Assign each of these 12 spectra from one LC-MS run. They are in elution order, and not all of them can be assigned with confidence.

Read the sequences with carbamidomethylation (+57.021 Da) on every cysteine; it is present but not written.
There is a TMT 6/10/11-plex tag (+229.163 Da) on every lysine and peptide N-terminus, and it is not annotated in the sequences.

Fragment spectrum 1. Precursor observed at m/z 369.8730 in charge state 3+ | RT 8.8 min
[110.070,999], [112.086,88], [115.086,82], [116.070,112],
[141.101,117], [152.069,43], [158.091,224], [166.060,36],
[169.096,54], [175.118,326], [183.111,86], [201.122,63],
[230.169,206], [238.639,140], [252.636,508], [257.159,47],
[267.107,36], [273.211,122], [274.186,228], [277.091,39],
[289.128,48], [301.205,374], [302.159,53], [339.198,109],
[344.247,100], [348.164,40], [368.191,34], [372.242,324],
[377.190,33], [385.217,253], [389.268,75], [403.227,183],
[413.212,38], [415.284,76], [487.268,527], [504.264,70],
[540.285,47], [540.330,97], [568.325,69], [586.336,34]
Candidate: AADVHE(-18.01)VR - more likely than not, 75%; another sequence or form - less likely, 25%
Assignments: 110.070 [immonium H] | 112.086 [immonium R-NH3] | 158.091 [y1-NH3] | 175.118 [y1] | 230.169 [tag ion] | 252.636 [y4-H2O++] | 257.159 [y2-NH3] | 273.211 [a1] | 274.186 [y2] | 301.205 [b1] | 344.247 [a2] | 348.164 [int(VHE(-18.01))] | 368.191 [y3-NH3] | 372.242 [b2] | 385.217 [y3] | 487.268 [b3] | 504.264 [y4-H2O] | 568.325 [b4-H2O] | 586.336 [b4]

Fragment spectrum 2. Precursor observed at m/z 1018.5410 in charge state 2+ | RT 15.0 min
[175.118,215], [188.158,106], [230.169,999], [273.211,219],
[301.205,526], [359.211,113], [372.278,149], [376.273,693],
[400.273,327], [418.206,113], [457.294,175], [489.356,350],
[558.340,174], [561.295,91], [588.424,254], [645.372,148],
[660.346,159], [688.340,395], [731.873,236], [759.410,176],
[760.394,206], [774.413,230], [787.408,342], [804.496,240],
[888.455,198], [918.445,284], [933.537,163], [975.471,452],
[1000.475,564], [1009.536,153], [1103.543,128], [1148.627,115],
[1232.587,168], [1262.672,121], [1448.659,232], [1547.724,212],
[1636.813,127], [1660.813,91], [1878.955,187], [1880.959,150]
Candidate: AVGTSENSQESEVIK - almost certain, 99%
Modified residues: only the fixed ones
Theoretical neutral mass: 2035.0839 Da
Residues whose order the peaks leave open: S8-Q9, S11-E12
Assignments: 230.169 [tag ion] | 273.211 [a1] | 301.205 [b1] | 372.278 [a2] | 376.273 [y1] | 400.273 [b2] | 457.294 [b3] | 489.356 [y2] | 558.340 [b4] | 588.424 [y3] | 645.372 [b5] | 774.413 [b6] | 804.496 [y5] | 888.455 [b7] | 933.537 [y6] | 1009.536 [parent-H2O++] | 1103.543 [b9] | 1148.627 [y8] | 1232.587 [b10] | 1262.672 [y9] | 1448.659 [b12] | 1547.724 [b13] | 1636.813 [y13] | 1660.813 [b14]

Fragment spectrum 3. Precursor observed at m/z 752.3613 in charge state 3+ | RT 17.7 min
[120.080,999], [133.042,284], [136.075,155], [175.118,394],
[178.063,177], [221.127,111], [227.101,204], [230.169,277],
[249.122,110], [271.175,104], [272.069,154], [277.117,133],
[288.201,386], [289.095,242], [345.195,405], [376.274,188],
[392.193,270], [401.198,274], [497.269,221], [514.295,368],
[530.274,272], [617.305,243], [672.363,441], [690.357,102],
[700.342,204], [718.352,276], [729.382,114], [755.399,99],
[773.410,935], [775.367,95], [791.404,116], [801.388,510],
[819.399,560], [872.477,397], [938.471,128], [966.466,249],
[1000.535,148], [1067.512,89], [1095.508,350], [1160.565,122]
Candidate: N(+0.98)GQSTTFECQVTGTPEIR - almost certain, 99%
Modified residues: deamidation on N1
Theoretical neutral mass: 2254.0739 Da
Residues whose order the peaks leave open: G2-Q3, G13-T14, P15-E16
Assignments: 120.080 [immonium F] | 133.042 [immonium C(cam)] | 175.118 [y1] | 221.127 [int(TF-CO)] | 227.101 [int(PE)] | 230.169 [tag ion] | 249.122 [int(TF)] | 271.175 [y2-NH3] | 277.117 [int(FE)] | 288.201 [y2] | 289.095 [int(CQ)] | 345.195 [b1] | 497.269 [y4-NH3] | 514.295 [y4] | 530.274 [b3] | 617.305 [b4] | 672.363 [y6] | 690.357 [a5] | 700.342 [b5-H2O] | 718.352 [b5] | 755.399 [y7-H2O] | 773.410 [y7] | 791.404 [a6] | 801.388 [b6-H2O] | 819.399 [b6] | 872.477 [y8] | 938.471 [a7] | 966.466 [b7] | 1000.535 [y9] | 1067.512 [a8] | 1095.508 [b8] | 1160.565 [y10]

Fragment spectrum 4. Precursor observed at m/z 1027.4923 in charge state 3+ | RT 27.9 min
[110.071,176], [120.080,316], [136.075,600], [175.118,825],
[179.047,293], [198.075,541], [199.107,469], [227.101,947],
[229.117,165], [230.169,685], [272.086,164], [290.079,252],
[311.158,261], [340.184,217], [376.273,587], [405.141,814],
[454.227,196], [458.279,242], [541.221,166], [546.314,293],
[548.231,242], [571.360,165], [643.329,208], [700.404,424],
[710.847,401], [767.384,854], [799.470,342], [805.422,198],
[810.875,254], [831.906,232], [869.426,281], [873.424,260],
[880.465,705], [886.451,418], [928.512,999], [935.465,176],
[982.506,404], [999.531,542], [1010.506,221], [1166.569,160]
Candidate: DGIHDIPEDAQLETAENSSVIVIPEC - about even, 60%; another sequence or form - about even, 40%
Assignments: 110.071 [immonium H] | 179.047 [y1] | 230.169 [tag ion] | 290.079 [y2-H2O] | 340.184 [int(IPE)] | 405.141 [y3] | 541.221 [int(PEDAQ)] | 710.847 [b11++] | 767.384 [b5] | 831.906 [b13++] | 873.424 [b14-H2O++] | 880.465 [b6]

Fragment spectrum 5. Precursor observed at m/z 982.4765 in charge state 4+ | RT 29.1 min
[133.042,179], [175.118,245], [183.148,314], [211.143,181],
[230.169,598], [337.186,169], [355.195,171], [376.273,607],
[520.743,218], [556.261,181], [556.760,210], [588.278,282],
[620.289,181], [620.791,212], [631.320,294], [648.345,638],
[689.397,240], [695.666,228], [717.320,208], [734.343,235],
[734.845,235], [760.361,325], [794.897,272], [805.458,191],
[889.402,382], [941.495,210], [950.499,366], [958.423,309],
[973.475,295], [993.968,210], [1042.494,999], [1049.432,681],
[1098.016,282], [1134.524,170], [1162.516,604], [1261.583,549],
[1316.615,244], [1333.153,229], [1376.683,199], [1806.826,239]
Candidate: SEGQEECLVPLGSVQPPEGDSETRAPEEPSEK picked at isotope +1 - highly likely, 90%
Modified residues: only the fixed ones
Theoretical neutral mass: 3924.8941 Da
Residues whose order the peaks leave open: S1-Q4, P10-Q15, P17-D20, S21-E28, P29-E31
Assignments: 133.042 [immonium C(cam)] | 183.148 [int(PL-CO)] | 211.143 [int(PL)] | 230.169 [tag ion] | 355.195 [int(PLGS)] | 376.273 [y1] | 631.320 [b4] | 689.397 [y4] | 760.361 [b5] | 794.897 [y12++] | 889.402 [b6] | 993.968 [y16++] | 1042.494 [y17++] | 1049.432 [b7] | 1098.016 [y18-NH3++] | 1134.524 [a8] | 1162.516 [b8] | 1261.583 [b9] | 1333.153 [y23++]

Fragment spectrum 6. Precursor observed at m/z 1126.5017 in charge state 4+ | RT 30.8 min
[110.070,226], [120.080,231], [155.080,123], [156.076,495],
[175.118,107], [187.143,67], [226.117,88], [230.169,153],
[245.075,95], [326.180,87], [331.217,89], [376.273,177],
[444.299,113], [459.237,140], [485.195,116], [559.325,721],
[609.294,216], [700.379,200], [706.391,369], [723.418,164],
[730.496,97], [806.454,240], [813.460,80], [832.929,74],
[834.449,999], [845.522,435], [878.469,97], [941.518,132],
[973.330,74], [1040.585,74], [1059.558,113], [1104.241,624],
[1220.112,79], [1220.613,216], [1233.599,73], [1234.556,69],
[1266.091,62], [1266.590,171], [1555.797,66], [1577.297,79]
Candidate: TIDFQPGASGDEEDDEVTLDGEEGNTGLEEERLDGPEGLH picked at isotope +2 - about even, 60%; another sequence or form - about even, 40%
Assignments: 110.070 [immonium H] | 120.080 [immonium F] | 155.080 [int(PG)] | 156.076 [y1] | 226.117 [int(QP)] | 230.169 [tag ion] | 245.075 [int(DE)] | 326.180 [y3] | 331.217 [b1] | 444.299 [b2] | 485.195 [int(PGASGD)] | 559.325 [b3] | 609.294 [y6] | 706.391 [b4] | 806.454 [a5] | 834.449 [b5] | 1059.558 [b8] | 1234.556 [y11-NH3]

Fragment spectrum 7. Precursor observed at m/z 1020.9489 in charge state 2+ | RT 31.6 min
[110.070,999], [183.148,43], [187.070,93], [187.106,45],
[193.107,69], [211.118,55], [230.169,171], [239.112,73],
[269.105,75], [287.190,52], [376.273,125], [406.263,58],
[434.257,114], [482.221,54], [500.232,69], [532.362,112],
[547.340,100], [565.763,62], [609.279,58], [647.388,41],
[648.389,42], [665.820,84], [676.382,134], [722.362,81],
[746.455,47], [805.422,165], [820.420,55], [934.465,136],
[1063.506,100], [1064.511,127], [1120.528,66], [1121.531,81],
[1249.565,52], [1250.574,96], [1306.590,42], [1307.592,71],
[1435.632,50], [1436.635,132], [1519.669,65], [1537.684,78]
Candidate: GFIEEEEGEGETHMAF - almost certain, 99%
Modified residues: only the fixed ones
Theoretical neutral mass: 2039.8985 Da
Residues whose order the peaks leave open: T12-F16
Assignments: 110.070 [immonium H] | 187.070 [int(EG)] | 211.118 [int(TH-CO)] | 230.169 [tag ion] | 239.112 [int(TH)] | 269.105 [int(HM)] | 287.190 [b1] | 406.263 [a2] | 434.257 [b2] | 547.340 [b3] | 648.389 [a4] | 676.382 [b4] | 805.422 [b5] | 934.465 [b6] | 1063.506 [b7] | 1064.511 [b7 isotope] | 1120.528 [b8] | 1121.531 [b8 isotope] | 1249.565 [b9] | 1306.590 [b10] | 1435.632 [b11]

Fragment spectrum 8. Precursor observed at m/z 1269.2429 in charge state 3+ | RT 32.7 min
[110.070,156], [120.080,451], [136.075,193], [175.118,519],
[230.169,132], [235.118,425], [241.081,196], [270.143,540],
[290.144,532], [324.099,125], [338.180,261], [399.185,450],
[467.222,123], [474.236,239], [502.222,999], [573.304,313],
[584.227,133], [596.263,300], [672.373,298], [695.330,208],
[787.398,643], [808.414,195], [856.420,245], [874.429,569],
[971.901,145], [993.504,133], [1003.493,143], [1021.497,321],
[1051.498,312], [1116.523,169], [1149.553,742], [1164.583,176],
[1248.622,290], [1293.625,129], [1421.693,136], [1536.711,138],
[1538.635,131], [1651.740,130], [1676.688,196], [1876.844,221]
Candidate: EDVVDSFQVYCVEEPQDDQEINELVEEYR picked at isotope +1 - almost certain, 99%
Modified residues: only the fixed ones
Theoretical neutral mass: 3803.7199 Da
Residues whose order the peaks leave open: E1-D2, Y10-E14, P15-Q16, N22-E23
Assignments: 120.080 [immonium F] | 136.075 [immonium Y] | 175.118 [y1] | 230.169 [tag ion] | 324.099 [int(YC)] | 338.180 [y2] | 467.222 [y3] | 474.236 [b2] | 573.304 [b3] | 584.227 [int(PQDDQ)] | 596.263 [y4] | 672.373 [b4] | 695.330 [y5] | 787.398 [b5] | 808.414 [y6] | 856.420 [b6-H2O] | 874.429 [b6] | 993.504 [a7] | 1003.493 [b7-H2O] | 1021.497 [b7] | 1051.498 [y8] | 1149.553 [b8] | 1164.583 [y9] | 1248.622 [b9] | 1293.625 [y10] | 1421.693 [y11] | 1536.711 [y12] | 1651.740 [y13] | 1876.844 [y15]

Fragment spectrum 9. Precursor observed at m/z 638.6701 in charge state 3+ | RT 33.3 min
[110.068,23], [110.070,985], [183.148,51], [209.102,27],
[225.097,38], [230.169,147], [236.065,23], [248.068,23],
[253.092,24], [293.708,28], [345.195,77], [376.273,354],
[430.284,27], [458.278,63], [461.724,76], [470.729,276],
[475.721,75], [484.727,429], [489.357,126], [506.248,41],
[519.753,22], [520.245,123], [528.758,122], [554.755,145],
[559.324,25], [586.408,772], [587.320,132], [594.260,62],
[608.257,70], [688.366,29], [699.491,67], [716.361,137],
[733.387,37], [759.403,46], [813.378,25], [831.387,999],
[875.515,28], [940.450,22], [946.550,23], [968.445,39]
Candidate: none found

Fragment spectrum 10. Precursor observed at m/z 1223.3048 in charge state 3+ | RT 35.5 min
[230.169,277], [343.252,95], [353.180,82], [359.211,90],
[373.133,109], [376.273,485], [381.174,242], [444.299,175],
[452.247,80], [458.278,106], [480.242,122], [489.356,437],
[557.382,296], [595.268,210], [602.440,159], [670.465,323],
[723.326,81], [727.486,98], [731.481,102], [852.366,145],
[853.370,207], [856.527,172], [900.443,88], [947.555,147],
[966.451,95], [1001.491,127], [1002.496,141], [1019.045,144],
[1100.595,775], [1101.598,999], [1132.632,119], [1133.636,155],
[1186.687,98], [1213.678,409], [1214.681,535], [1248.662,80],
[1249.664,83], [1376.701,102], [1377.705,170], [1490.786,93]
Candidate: LTIIGEEDLPPGEVDQELIEDGQSEEILK picked at isotope +1 - almost certain, 98%
Modified residues: only the fixed ones
Theoretical neutral mass: 3665.9181 Da
Residues whose order the peaks leave open: E7-D8, P10-I19, E20-D21, G22-Q23, S24-E25
Assignments: 230.169 [tag ion] | 343.252 [b1] | 373.133 [int(DQE)] | 376.273 [y1] | 381.174 [int(PPGE)] | 444.299 [b2] | 480.242 [int(PPGEV)] | 489.356 [y2] | 557.382 [b3] | 595.268 [int(PPGEVD)] | 602.440 [y3] | 670.465 [b4] | 727.486 [b5] | 731.481 [y4] | 856.527 [b6] | 947.555 [y6] | 1100.595 [b8] | 1101.598 [b8 isotope] | 1132.632 [y8] | 1133.636 [y8 isotope] | 1213.678 [b9] | 1214.681 [b9 isotope] | 1376.701 [y10] | 1377.705 [y10 isotope]

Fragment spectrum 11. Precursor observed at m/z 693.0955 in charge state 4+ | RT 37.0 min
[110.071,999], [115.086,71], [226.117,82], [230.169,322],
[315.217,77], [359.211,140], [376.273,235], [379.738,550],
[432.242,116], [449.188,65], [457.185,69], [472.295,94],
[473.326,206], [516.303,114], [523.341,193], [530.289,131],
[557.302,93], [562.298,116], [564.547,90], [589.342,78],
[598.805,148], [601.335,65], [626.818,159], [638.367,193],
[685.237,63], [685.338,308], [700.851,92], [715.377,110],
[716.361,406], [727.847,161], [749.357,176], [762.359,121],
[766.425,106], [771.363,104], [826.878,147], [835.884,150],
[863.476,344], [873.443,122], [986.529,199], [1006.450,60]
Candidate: EIQ(+0.98)NGTLHESDSEHVPQDFK - about even, 60%; EIQN(+0.98)GTLHESDSEHVPQDFK - less likely, 35%
These differ only in where the modification sits.
Assignments for the leading candidate: 110.071 [immonium H] | 226.117 [int(PQ)] | 230.169 [tag ion] | 359.211 [b1] | 376.273 [y1] | 432.242 [y5++] | 472.295 [b2] | 523.341 [y2] | 562.298 [b8++] | 601.335 [b3] | 626.818 [b9++] | 638.367 [y3] | 715.377 [b4] | 727.847 [b11++] | 762.359 [b12-H2O++] | 766.425 [y4] | 771.363 [b12++] | 826.878 [b13-H2O++] | 835.884 [b13++] | 863.476 [y5] | 873.443 [b6] | 986.529 [b7]

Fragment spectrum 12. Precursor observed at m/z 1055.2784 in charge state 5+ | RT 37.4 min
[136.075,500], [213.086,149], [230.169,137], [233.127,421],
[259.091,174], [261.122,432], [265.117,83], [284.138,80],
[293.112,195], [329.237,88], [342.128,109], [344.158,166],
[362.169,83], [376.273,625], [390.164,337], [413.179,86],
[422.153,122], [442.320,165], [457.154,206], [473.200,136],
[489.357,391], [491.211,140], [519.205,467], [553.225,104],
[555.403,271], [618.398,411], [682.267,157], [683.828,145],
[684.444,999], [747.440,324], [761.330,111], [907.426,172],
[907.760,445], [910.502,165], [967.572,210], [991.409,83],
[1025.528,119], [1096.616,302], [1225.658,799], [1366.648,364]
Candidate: VLIEPWEEPYEELETEPYTEPYEEPYYEEPDEDYEEIK picked at isotope +1 - highly likely, 90%
Modified residues: only the fixed ones
Theoretical neutral mass: 5270.4001 Da
Residues whose order the peaks leave open: P5-W6, P9-E29, P30-E32
Assignments: 136.075 [immonium Y] | 213.086 [int(PD)] | 230.169 [tag ion] | 233.127 [int(PY-CO)] | 259.091 [int(EE)] | 261.122 [int(PY)] | 265.117 [int(YT)] | 284.138 [int(PW)] | 293.112 [int(YE)] | 329.237 [b1] | 342.128 [int(EPD)] | 344.158 [int(PYT-H2O)] | 362.169 [int(PYT)] | 376.273 [y1] | 390.164 [int(EPY)] | 413.179 [int(EPW)] | 422.153 [int(YEE)] | 442.320 [b2] | 457.154 [int(PDED)] | 489.357 [y2] | 491.211 [int(TEPY)] | 519.205 [int(EEPY)] | 553.225 [int(EPYY)] | 555.403 [b3] | 618.398 [y3] | 682.267 [int(PYYEE)] | 683.828 [y9++] | 684.444 [b4] | 747.440 [y4] | 761.330 [int(PYEELE)] | 910.502 [y5] | 967.572 [b6] | 1025.528 [y6] | 1096.616 [b7] | 1225.658 [b8] | 1366.648 [y9]

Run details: The digestion used trypsin. Tandem mass spectra were obtained by HCD.